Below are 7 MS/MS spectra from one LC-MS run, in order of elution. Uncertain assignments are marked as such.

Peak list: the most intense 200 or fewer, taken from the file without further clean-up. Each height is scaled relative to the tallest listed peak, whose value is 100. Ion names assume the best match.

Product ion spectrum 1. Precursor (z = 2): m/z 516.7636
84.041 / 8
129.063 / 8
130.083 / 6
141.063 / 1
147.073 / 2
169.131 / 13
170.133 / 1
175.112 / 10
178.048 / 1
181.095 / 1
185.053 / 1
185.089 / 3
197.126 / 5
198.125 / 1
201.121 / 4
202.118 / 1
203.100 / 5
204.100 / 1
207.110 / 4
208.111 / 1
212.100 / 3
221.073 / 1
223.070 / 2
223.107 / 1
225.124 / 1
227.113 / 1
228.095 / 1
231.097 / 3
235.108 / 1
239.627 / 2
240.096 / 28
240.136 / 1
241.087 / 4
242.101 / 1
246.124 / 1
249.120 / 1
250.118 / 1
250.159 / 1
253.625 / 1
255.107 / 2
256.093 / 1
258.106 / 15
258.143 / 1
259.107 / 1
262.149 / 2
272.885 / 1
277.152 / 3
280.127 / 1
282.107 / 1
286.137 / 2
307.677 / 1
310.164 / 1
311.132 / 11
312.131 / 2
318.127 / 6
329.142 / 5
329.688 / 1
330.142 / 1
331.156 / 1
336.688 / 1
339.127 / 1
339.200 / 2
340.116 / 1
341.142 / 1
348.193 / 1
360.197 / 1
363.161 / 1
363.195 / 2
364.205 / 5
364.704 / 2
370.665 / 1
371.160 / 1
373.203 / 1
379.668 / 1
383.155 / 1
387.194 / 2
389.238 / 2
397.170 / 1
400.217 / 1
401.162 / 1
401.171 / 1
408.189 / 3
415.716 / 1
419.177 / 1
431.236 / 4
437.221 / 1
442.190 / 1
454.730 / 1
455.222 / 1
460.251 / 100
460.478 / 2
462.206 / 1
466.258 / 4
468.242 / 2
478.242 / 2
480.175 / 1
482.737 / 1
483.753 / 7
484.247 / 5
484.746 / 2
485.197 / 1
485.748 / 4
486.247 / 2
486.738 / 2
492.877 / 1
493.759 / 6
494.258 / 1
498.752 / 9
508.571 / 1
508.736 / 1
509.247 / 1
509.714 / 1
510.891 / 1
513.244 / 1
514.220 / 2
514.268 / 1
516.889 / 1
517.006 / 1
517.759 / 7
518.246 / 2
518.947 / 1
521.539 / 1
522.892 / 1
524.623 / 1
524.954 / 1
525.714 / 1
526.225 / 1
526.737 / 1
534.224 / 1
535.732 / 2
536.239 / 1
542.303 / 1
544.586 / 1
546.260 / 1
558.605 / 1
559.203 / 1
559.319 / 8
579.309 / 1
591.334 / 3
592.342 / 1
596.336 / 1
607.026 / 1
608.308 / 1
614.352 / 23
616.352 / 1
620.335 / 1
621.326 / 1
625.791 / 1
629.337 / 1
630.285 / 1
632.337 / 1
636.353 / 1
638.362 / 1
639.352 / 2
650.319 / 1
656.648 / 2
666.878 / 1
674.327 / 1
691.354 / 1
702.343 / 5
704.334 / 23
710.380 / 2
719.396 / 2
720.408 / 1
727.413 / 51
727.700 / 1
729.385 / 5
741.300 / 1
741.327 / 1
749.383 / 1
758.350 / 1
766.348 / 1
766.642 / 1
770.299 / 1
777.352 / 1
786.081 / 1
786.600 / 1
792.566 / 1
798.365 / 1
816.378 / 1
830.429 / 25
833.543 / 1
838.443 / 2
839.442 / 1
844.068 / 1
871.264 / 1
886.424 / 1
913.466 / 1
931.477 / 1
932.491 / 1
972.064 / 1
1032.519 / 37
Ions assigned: 389.24 is y3; 614.35 is y5; 307.68 is y5^2+; 729.39 is y6; 830.43 is y7; 415.72 is y7^2+; 931.48 is y8; 203.10 is b2; 419.18 is b4; 886.42 is b8; 258.14 is y2-H2O; 596.34 is y5-H2O; 913.47 is y8-H2O; 185.09 is b2-H2O; 286.14 is b3-H2O; 401.17 is b4-H2O; 1032.52 is precursor
Peptide call: TTTDPQIEK, 90%

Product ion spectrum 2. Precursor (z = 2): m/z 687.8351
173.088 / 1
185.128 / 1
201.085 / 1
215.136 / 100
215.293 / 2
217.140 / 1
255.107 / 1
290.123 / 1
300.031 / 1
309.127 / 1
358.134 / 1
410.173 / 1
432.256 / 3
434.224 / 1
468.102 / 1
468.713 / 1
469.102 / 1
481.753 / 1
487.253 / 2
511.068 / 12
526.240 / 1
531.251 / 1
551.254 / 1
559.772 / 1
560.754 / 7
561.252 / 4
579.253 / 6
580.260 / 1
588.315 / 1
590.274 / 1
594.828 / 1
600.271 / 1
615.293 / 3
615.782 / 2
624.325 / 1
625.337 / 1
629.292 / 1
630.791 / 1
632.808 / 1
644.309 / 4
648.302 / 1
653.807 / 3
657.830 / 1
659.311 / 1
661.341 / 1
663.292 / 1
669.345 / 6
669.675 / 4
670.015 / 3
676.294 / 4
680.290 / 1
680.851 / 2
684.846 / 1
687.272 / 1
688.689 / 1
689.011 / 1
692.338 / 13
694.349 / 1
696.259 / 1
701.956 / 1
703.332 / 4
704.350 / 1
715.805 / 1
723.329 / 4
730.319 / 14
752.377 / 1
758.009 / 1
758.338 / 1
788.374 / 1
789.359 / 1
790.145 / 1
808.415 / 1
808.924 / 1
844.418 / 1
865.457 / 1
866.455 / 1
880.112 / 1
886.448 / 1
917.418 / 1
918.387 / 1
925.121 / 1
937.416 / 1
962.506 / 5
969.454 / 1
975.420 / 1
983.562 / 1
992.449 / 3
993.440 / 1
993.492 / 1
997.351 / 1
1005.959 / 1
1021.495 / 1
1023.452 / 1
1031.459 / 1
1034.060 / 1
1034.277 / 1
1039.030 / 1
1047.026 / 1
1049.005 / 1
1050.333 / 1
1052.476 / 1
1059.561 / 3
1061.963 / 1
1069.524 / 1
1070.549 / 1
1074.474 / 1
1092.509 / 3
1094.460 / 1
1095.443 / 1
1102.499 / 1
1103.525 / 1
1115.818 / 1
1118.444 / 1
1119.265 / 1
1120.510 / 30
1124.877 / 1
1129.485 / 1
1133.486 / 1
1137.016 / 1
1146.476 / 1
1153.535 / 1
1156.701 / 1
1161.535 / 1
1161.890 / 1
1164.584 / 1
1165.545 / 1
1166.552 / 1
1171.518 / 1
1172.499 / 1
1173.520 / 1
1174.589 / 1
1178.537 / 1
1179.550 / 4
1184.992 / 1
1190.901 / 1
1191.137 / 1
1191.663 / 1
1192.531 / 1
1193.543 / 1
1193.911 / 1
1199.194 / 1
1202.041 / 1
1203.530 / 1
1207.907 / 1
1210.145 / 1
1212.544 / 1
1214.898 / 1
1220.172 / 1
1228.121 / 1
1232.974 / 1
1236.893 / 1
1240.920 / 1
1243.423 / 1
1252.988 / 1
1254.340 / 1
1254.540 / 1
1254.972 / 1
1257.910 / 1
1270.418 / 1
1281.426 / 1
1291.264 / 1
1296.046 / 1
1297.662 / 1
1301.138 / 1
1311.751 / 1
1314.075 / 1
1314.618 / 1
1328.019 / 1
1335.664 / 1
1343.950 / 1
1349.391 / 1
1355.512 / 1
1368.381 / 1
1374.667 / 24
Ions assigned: 752.38 is y6; 865.46 is y7; 962.51 is y8; 481.75 is y8^2+; 1059.56 is y9; 1174.59 is y10; 201.09 is b2; 1374.67 is precursor; 866.46 is y7 isotope
Peptide call: AEDPPLQQTGYR, 60%

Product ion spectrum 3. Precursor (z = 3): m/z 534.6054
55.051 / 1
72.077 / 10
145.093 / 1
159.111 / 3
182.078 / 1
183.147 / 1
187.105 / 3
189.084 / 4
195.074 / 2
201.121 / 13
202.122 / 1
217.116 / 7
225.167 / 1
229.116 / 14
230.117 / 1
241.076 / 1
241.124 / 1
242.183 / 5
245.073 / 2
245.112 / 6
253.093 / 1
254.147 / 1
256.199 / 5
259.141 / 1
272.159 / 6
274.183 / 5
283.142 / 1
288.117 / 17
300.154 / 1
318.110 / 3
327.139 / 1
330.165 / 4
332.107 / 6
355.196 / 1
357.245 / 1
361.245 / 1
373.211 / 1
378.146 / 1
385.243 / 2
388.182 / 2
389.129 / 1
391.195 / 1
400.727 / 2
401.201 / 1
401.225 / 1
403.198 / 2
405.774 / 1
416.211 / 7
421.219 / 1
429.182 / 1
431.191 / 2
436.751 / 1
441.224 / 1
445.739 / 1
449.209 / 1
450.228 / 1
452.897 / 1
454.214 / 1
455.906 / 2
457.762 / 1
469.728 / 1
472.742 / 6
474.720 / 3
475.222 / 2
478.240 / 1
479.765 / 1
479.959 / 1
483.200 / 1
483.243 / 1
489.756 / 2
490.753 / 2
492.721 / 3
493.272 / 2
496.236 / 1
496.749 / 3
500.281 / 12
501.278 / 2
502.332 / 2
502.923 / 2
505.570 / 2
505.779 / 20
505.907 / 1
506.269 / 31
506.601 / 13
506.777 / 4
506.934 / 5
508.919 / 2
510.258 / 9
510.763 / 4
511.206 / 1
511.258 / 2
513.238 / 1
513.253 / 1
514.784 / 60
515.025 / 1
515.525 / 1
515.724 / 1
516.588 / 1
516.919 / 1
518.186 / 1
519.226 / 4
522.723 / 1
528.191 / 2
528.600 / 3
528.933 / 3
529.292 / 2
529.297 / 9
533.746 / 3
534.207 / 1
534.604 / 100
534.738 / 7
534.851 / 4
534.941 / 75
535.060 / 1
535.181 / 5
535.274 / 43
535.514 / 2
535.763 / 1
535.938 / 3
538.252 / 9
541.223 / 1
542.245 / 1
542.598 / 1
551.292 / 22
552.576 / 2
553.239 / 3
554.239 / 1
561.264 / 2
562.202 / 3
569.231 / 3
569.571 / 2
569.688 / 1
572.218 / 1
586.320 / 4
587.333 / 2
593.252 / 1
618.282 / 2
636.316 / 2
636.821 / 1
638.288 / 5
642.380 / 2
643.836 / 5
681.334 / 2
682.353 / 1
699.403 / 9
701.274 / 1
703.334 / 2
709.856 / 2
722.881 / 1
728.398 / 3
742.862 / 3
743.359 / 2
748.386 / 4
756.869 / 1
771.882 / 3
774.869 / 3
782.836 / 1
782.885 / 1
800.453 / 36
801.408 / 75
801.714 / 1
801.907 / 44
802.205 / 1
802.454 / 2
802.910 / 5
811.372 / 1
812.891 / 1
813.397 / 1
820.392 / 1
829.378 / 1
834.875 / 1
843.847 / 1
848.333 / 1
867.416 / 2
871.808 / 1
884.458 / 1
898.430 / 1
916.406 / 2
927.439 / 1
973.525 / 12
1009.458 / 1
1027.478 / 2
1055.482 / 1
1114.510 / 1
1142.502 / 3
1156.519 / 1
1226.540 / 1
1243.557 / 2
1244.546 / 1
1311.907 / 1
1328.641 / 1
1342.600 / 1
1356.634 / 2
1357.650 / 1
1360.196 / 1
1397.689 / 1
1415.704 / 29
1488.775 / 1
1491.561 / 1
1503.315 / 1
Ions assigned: 361.25 is y3; 587.33 is y5; 436.75 is y7^2+; 586.32 is y10^2+; 643.84 is y11^2+; 1415.70 is y12; 187.11 is b2; 1342.60 is b12; 1397.69 is y12-H2O; 742.86 is y13-H2O^2+; 159.11 is a2; 528.60 is precursor-H2O^3+; 528.93 is precursor-NH3^3+; 534.60 is precursor^3+; 801.41 is precursor^2+; 534.94 is precursor^3+ isotope; 535.27 is precursor^3+ 2nd isotope; 743.36 is y13-H2O^2+ isotope; 801.91 is precursor^2+ isotope
Peptide call: VSEDGIEREPETIK, 90%

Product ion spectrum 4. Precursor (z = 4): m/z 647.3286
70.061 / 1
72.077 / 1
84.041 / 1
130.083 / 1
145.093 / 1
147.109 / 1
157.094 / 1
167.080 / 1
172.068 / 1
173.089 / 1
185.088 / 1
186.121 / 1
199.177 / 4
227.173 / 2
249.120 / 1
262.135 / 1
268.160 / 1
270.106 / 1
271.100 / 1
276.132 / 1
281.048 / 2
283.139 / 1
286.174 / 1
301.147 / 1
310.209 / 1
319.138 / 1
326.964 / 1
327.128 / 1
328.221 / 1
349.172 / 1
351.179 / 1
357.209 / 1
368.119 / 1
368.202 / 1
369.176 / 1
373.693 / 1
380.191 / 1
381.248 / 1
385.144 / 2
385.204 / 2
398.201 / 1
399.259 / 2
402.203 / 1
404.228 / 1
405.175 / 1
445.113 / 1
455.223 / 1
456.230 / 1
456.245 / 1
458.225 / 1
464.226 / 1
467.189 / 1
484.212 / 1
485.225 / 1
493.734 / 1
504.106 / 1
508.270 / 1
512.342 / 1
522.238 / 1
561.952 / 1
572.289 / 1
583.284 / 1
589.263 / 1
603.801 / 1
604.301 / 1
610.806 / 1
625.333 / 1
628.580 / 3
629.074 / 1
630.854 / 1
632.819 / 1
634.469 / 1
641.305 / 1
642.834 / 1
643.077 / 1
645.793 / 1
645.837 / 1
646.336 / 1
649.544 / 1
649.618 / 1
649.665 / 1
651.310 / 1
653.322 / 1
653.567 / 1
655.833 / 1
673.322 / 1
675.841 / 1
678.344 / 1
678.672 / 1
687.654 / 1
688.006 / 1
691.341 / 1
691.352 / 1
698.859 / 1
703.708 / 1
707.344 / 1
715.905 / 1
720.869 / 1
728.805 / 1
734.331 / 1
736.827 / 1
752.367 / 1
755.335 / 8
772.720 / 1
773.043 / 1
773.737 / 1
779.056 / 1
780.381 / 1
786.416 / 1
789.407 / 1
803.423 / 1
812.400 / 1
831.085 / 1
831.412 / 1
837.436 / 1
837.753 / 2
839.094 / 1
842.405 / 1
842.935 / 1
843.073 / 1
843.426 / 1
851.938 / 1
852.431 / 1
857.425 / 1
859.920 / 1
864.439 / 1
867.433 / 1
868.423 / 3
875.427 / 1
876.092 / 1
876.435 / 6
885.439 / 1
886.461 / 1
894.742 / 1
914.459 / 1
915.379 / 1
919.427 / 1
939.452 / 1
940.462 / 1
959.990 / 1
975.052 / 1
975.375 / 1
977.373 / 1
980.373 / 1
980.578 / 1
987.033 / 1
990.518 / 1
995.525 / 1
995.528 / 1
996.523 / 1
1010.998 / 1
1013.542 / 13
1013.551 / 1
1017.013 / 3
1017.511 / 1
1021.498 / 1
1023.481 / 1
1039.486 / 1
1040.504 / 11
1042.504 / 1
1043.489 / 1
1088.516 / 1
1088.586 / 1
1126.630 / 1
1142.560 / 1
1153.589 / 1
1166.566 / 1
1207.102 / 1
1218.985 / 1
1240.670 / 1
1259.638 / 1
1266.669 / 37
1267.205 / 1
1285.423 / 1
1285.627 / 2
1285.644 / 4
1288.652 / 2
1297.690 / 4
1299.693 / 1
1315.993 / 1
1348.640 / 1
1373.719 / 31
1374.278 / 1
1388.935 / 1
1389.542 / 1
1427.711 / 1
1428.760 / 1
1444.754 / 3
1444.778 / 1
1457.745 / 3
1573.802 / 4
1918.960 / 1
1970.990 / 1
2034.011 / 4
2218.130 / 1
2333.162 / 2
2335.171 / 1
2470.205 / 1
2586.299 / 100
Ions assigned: 349.17 is y3; 1013.54 is y9; 1126.63 is y10; 1240.67 is y11; 1297.69 is y12; 1444.75 is y13; 1573.80 is y14; 1017.01 is y18^2+; 678.34 is y18^3+; 2218.13 is y20; 2333.16 is y21; 369.18 is b4; 1142.56 is b11; 995.53 is y9-H2O; 996.52 is y9-NH3; 1207.10 is y22-NH3^2+; 2470.21 is y23-NH3; 867.43 is b9-H2O; 868.42 is b9-NH3; 1011.00 is b19-NH3^2+; 642.83 is precursor-H2O^4+; 643.08 is precursor-NH3^4+; 2586.30 is precursor; 1017.51 is y18^2+ isotope
Peptide call: VGPDGKPSFQEFGNIPNRPSLSDK, 90%

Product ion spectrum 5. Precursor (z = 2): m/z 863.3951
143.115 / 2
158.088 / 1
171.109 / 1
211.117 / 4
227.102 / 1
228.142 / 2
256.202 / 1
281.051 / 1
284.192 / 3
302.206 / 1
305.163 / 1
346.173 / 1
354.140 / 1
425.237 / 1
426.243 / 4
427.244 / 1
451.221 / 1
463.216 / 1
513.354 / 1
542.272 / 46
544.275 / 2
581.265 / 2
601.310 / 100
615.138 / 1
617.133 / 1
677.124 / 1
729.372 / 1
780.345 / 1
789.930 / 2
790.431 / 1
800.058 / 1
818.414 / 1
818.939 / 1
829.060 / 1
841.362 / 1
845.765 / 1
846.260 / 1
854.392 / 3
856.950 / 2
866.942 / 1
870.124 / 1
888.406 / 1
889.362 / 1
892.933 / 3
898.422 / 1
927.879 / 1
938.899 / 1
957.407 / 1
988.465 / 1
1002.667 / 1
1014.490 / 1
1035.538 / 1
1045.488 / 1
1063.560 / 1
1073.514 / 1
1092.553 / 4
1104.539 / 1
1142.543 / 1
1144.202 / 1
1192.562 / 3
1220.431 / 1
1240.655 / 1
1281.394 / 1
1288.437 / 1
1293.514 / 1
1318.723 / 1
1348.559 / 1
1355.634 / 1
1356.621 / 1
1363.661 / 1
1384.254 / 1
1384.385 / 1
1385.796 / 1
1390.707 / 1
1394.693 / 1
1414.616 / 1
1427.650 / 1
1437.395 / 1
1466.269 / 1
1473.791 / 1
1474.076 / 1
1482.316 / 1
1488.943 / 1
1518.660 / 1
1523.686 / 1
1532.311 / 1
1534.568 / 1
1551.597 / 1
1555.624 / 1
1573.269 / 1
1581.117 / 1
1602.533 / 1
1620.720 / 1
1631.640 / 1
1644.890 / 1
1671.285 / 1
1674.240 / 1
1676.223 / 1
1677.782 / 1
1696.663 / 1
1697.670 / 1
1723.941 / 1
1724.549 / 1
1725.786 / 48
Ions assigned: 988.47 is y8; 1045.49 is y9; 1192.56 is y10; 1355.63 is y11; 1523.69 is y13-NH3; 354.14 is b4-NH3; 1414.62 is b13-H2O; 854.39 is precursor-H2O^2+; 1725.79 is precursor
Peptide call: QGNAYFGVSEYTDFK, 60%

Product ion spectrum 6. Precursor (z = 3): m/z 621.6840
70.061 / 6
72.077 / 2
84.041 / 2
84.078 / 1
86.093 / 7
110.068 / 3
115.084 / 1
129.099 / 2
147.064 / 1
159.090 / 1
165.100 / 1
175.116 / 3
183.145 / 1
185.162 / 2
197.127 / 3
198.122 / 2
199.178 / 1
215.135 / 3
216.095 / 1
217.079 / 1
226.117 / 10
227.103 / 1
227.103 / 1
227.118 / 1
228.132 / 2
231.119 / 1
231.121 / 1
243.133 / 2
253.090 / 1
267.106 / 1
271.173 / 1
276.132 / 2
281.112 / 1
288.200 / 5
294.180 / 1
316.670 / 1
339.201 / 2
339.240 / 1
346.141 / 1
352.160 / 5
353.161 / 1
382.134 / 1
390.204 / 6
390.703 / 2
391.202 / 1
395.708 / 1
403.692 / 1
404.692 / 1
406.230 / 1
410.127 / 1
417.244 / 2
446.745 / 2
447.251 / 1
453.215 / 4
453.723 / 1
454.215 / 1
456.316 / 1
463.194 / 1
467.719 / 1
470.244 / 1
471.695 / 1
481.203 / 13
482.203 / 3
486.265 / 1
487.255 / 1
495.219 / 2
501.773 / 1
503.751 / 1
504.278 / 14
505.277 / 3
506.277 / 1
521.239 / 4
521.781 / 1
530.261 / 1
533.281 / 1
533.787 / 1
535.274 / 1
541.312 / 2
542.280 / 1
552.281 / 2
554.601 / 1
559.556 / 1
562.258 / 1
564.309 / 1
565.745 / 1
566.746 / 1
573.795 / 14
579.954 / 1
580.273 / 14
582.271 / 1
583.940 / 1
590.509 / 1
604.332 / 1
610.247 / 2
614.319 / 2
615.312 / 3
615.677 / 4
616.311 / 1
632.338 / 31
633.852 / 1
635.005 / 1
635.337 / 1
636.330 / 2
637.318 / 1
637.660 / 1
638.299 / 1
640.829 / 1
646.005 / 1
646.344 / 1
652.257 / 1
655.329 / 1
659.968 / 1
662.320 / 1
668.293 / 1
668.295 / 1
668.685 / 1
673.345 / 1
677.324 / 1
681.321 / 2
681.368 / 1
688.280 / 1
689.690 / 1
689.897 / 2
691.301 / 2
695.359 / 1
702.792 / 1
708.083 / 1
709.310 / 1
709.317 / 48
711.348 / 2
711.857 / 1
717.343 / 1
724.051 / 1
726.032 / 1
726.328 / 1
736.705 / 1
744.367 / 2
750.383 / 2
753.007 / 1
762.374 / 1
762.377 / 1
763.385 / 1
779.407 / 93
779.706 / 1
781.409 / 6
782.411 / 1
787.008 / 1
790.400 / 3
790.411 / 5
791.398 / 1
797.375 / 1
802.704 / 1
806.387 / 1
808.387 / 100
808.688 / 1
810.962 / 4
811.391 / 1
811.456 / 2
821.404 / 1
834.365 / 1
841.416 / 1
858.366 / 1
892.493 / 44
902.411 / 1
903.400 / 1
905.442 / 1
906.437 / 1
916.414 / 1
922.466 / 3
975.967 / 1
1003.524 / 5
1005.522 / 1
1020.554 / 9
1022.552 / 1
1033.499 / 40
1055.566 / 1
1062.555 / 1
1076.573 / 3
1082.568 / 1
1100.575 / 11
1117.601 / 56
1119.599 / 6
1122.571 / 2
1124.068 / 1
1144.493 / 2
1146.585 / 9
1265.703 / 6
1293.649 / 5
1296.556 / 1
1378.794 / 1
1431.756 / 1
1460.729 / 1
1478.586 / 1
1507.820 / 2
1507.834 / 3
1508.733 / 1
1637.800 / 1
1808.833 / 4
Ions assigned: 175.12 is y1; 226.12 is y3^2+; 564.31 is y4; 790.41 is y6; 395.71 is y6^2+; 1055.57 is y8; 1265.70 is y10; 1378.79 is y11; 689.90 is y11^2+; 1507.82 is y12; 810.96 is y13^2+; 243.13 is b2; 215.14 is a2; 615.68 is precursor-H2O^3+; 110.07 is Imm-H; 811.46 is y13^2+ isotope
Peptide call: EIIELPLKHPELFER, 90%

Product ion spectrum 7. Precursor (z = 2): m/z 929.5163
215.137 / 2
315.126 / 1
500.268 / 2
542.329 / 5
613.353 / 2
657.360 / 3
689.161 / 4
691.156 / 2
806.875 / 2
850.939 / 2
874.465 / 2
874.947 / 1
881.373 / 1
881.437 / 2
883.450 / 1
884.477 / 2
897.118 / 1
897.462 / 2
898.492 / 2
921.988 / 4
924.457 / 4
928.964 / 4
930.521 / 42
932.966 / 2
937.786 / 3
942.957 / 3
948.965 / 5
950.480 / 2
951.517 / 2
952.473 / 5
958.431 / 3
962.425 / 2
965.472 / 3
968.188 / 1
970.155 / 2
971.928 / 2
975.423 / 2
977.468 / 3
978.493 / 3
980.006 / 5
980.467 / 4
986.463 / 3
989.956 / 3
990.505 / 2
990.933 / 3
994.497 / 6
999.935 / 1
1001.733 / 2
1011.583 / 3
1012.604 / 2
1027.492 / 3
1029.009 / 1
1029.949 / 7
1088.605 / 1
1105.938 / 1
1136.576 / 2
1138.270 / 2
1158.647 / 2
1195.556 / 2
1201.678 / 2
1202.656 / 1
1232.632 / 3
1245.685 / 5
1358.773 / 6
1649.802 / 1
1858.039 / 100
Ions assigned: 542.33 is y5; 657.36 is y6; 898.49 is y8; 1011.58 is y9; 1158.65 is y10; 1245.69 is y11; 1358.77 is y12; 215.14 is b2; 500.27 is b5; 613.35 is b6; 1088.61 is b10; 1201.68 is b11; 1858.04 is precursor
Peptide call: ITEGVISFIQIDPGQIK, 90%

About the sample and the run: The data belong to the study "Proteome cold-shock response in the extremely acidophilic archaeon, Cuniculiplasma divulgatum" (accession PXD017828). The biological source of the sample is Cuniculiplasma divulgatum. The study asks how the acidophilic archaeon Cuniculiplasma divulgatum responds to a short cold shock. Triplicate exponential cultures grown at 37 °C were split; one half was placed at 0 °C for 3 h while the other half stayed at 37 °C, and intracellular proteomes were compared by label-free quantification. Sample details: strain: S5 (JCM 30642T); material: cells; medium: modified DSMZ medium 88. The proteins were cleaved with trypsin.